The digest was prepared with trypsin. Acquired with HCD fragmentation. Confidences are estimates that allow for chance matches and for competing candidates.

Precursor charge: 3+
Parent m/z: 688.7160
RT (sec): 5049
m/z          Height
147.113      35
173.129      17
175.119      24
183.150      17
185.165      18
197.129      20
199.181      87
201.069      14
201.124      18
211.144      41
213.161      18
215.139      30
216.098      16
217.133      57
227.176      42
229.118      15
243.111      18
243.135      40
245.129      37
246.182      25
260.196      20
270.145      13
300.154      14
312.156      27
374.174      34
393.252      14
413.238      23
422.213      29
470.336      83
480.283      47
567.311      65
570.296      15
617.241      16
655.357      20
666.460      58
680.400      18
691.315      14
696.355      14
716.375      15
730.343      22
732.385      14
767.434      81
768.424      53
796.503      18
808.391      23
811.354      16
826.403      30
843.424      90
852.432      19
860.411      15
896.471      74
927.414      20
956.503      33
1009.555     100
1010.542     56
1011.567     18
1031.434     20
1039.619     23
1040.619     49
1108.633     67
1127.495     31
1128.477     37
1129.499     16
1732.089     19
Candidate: LLGESTNQIVLESISSFVK, high
Formula: C92H154N22O31 | Theoretical neutral mass: 2063.1150 Da | Error: +5.4 ppm | Explained intensity: 50% | Bonds covered: 13 of 18 | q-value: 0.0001 | Neutral mass: 2063.126 Da | Residues whose order the peaks leave open: G3-E4, S5-Q8
Annotated peaks:
147.113 → y(1)+
173.129 → int. SI-CO
185.165 → int. IV-CO
197.129 → y(3)++
199.181 → a(2)+
201.124 → int. SI
213.161 → int. IV
215.139 → int. LE-CO
216.098 → int. TN
227.176 → b(2)+
243.111 → int. NQ
243.135 → int. LE
246.182 → y(2)+
300.154 → int. LGE
393.252 → y(3)+
413.238 → b(4)+
480.283 → y(4)+
567.311 → y(5)+
680.400 → y(6)+
767.434 → y(7)+
826.403 → b(8)-NH3+
843.424 → b(8)+
896.471 → y(8)+
956.503 → b(9)+
1009.555 → y(9)+
1108.633 → y(10)+